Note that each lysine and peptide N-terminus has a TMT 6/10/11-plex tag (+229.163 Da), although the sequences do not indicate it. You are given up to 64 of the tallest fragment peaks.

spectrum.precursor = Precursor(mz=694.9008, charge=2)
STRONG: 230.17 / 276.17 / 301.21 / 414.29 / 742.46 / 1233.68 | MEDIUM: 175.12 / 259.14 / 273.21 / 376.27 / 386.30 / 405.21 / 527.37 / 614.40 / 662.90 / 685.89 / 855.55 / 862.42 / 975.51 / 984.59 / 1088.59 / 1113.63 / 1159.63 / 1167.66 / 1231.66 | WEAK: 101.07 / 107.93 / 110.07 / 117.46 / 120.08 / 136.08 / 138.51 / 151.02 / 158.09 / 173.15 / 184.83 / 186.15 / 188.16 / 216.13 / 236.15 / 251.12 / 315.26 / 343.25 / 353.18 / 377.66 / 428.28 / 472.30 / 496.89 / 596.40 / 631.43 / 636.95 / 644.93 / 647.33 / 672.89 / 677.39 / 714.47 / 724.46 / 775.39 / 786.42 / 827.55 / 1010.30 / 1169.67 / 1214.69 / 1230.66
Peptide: ALLSQLEETR [99%]
Error: -0.2 ppm
Share of listed intensity explained: 64%
What each peak is: 101.07 imm Q, 158.09 y1-NH3, 175.12 y1, 230.17 whole tag, 259.14 y2-NH3, 273.21 a1, 276.17 y2, 301.21 b1, 386.30 a2, 405.21 y3, 414.29 b2, 527.37 b3, 596.40 b4-H2O, 614.40 b4, 647.33 y5, 685.89 precursor-H2O++, 714.47 a5, 724.46 b5-H2O, 742.46 b5, 775.39 y6, 827.55 a6, 855.55 b6, 862.42 y7, 975.51 y8, 984.59 b7, 1088.59 y9, 1113.63 b8, 1214.69 b9

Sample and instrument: Species sampled: Canis lupus familiaris. Conditions of this sample: strain: MDCK-II. Peptides were generated by digestion with trypsin. Instrument: Orbitrap Fusion Lumos.